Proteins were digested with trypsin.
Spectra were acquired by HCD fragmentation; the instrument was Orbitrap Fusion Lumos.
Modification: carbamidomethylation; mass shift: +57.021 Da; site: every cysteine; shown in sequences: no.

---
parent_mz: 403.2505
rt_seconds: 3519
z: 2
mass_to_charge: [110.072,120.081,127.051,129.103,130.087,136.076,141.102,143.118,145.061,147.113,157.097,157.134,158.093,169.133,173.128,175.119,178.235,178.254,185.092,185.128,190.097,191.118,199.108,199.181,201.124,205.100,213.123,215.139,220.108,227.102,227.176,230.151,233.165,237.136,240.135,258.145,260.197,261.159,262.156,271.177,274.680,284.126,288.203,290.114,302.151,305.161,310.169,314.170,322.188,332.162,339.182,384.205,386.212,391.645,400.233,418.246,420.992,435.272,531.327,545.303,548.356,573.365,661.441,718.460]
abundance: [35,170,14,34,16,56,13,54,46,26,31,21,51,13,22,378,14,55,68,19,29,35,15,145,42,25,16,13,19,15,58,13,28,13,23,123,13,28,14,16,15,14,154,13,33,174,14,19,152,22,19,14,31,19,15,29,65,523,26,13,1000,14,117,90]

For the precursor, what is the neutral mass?
Multiplying (m/z − 1.00728) by 2 gives a neutral mass of 804.486 Da.

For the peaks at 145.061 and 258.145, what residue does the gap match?
The match is leucine or isoleucine (L/I): gap 113.084, residue mass 113.084.

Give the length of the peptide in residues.
Number of residues: 7.

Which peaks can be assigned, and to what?
175.119,y1
322.188,y2
435.272,y3
548.356,y4
274.680,y4^2
661.441,y5
718.460,y6
145.061,b2
258.145,b3
158.093,y1-NH3
305.161,y2-NH3
418.246,y3-NH3
531.327,y4-NH3
127.051,b2-H2O
240.135,b3-H2O
230.151,a3
199.181,int. II-CO
227.176,int. II
233.165,int. IF-CO
261.159,int. IF
120.081,F immonium

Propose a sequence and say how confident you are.
SGIIIFR
Certainty: 99%

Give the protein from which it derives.
Sulfur carrier protein FdhD (fdhD, Q2RGH5), residues 164 to 170 (shared; other genes: 1).

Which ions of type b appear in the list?
b2 and b3.

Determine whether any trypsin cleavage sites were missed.
Zero.

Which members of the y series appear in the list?
y1, y2, y3, y4, y5 and y6.